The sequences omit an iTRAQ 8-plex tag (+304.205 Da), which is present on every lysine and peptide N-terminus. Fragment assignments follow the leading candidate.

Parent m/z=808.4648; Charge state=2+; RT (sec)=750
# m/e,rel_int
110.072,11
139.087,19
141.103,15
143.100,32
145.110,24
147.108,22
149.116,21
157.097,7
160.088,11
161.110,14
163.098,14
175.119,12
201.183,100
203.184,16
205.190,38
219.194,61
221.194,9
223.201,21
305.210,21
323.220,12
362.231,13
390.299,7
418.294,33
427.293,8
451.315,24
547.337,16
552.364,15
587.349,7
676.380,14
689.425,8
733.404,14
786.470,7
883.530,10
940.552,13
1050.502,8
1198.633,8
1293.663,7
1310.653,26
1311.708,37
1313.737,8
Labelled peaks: y1 +K = 451.315 | y2 +T = 552.364 | y3 +H = 689.425 | y4 +P = 786.470 | y5 +P = 883.530 | y6 +G = 940.552 | y8 +EE = 1198.633 | b1 +L = 418.294 | b2 +E = 547.337 | b3 +E = 676.380 | b4 +G = 733.404 | a1 = 390.299 | imm(H) = 110.072 | cleaved tag = 305.210
Top candidate: LEEGPPHTK (confidence 0.99)
Molecular formula: C58[13C]14H118N18[15N]2O21 | Precursor mass error: -2.5 ppm | Share of listed intensity explained: 26% | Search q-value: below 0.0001 | Precursor neutral mass: 1614.915 Da

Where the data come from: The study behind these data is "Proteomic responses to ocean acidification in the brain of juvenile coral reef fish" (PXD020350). Sample source (organism): Acanthochromis polyacanthus. The sample: material: whole brain; time: juvenile, 5 weeks old; extract: protein, tryptic peptides, SCX fractionated; mixed channels: control and elevated CO2 (short-term, long-term, inter-generational) for sensitive and tolerant parental phenotypes. The protease used was trypsin. Measured on Q Exactive HF.